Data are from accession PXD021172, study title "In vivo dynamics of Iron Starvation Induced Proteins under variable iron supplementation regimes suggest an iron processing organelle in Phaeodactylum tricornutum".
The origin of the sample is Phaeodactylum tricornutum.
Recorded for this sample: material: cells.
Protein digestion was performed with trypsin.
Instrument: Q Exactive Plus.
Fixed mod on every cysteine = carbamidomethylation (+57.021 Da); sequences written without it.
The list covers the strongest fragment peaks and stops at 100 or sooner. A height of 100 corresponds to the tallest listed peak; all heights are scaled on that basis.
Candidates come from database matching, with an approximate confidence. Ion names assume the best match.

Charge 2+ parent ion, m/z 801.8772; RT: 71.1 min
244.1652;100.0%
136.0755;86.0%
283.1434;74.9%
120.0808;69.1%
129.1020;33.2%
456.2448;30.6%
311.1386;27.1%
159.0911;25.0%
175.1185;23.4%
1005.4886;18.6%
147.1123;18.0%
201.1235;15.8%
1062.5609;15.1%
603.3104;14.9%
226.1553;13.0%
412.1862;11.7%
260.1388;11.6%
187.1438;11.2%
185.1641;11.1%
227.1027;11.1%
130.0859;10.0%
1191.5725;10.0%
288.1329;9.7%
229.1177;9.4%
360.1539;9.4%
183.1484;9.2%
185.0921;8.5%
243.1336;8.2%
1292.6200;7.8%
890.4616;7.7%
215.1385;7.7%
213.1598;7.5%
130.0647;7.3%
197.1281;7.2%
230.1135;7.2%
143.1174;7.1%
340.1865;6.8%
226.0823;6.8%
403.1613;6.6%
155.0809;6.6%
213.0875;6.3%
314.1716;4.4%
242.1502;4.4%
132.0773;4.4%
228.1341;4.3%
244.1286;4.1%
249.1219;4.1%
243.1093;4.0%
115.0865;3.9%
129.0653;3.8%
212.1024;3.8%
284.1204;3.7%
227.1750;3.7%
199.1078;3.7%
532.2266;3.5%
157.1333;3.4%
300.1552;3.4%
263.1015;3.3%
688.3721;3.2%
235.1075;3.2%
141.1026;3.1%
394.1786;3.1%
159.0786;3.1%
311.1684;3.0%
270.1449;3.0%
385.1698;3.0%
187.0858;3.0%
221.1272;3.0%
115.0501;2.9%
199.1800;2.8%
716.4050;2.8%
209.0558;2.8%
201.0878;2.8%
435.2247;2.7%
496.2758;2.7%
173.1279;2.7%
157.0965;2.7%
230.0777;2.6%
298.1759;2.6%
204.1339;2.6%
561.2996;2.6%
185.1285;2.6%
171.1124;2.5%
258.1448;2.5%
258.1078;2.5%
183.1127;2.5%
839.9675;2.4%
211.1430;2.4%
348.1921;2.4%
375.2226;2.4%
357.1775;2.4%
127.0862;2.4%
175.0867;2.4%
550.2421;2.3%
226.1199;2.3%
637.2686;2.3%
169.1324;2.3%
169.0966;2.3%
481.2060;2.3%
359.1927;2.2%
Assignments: 147.1123 (y1); 244.1652 (y2); 359.1927 (y3); 456.2448 (y4); 603.3104 (y5); 890.4616 (y8); 1005.4886 (y9); 1191.5725 (y10); 1292.6200 (y11); 311.1386 (b2); 412.1862 (b3); 129.1020 (y1-H2O); 130.0859 (y1-NH3); 226.1553 (y2-H2O); 394.1786 (b3-H2O); 283.1434 (a2); 173.1279 (int(SL-CO)); 183.1127 (int(SL-H2O)); 185.0921 (int(PD-CO)); 201.1235 (int(SL)); 213.0875 (int(PD)); 221.1272 (int(FT-CO)); 249.1219 (int(FT)); 260.1388 (int(TW-CO)); 288.1329 (int(TW)); 348.1921 (int(SLF)); 360.1539 (int(FPD)); 403.1613 (int(TWD)); 435.2247 (int(SSLF)); 120.0808 (F immonium); 136.0755 (Y immonium); 159.0911 (W immonium)
Possible peptides:
  YFTWDSSLFPDPK | 99%
Molecular formula: C78H103N15O22
Monoisotopic mass: 1601.7402 Da
Mass error: -0.2 ppm
Intensity explained: 67%
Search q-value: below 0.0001
Protein's organism: Phaeodactylum tricornutum
Observed mass: 1601.740 Da
Order taken from the database: Y1-F2, S6-L8